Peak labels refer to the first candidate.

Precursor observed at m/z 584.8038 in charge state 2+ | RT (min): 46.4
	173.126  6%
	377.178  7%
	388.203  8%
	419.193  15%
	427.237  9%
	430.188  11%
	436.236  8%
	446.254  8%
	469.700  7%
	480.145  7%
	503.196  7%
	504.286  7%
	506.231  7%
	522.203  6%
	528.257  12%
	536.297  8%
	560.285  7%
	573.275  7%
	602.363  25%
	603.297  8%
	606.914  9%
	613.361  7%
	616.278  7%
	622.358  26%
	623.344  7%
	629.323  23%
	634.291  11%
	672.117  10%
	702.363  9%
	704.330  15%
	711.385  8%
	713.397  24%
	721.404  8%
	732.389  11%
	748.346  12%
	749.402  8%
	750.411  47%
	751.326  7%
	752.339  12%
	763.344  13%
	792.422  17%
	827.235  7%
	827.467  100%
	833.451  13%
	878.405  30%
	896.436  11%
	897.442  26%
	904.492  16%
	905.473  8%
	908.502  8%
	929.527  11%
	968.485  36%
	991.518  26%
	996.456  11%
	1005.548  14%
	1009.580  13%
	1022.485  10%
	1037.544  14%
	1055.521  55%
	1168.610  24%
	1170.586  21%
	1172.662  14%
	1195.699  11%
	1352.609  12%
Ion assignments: a2 173.126, b4 419.193, y9(2+) 528.257, b6-18 616.278, y5 622.358, b6 634.291, y6 750.411, y7-64 833.451, y7 897.442, y8 968.485, y9-64 991.518, b9 1022.485, y9 1055.521
Best hit: ISAM[+15.9949]QSIFQK (0.99)
Mods: oxidation on M4; Bonds covered: 7 of 9; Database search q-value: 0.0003; Source protein: Protein mab-21-like 4 (MAB21L4, Q08AI8); Location: 429-438; Organism: Homo sapiens; Observed mass: 1167.593 Da; Order not fixed by the main ion series: I7-Q9

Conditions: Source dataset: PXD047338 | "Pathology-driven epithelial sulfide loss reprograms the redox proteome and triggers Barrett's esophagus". Biological source: Homo sapiens. Experimental condition: material: esophageal biopsy. Proteolytic enzyme: trypsin. MS used: timsTOF Pro 2.